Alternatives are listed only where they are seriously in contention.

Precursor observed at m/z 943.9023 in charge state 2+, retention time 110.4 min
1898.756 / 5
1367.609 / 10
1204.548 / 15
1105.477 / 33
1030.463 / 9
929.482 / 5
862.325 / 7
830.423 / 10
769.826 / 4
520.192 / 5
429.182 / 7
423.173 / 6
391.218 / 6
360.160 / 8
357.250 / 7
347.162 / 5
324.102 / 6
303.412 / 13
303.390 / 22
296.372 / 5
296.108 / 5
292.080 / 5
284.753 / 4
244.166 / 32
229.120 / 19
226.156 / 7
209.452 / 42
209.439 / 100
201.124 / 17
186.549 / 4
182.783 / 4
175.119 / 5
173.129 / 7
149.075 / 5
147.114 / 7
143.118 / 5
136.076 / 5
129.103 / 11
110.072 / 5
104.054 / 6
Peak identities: 147.114 y1; 244.166 y2; 357.250 y3; 830.423 y7; 1105.477 y9; 1204.548 y10; 1367.609 y11; 229.120 b2; 360.160 b3; 520.192 b4; 129.103 y1-18; 226.156 y2-18; 201.124 a2; 423.173 C[Carbamidomethyl]YV internal; 104.054 immonium M; 136.076 immonium Y
Candidate: DLMC[Carbamidomethyl]YVC[Carbamidomethyl]DNC[Carbamidomethyl]AQLPK, probability 99%
Mods: carbamidomethylation on C4, carbamidomethylation on C7 and carbamidomethylation on C10; Formula: C77H123N21O26S4; Matched intensity: 41%; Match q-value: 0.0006; From protein: GH17475p (Dmel\CG7778, Q9VLN8); Residues: 25-39; Termini: one end was not made by the enzyme; Residues the ladder does not order: D1-L2, C7-D8, N9-Q12

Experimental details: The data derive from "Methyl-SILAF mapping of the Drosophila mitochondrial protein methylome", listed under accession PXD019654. Sample origin: Drosophila melanogaster. The sample was digested using trypsin. Fragmentation by HCD.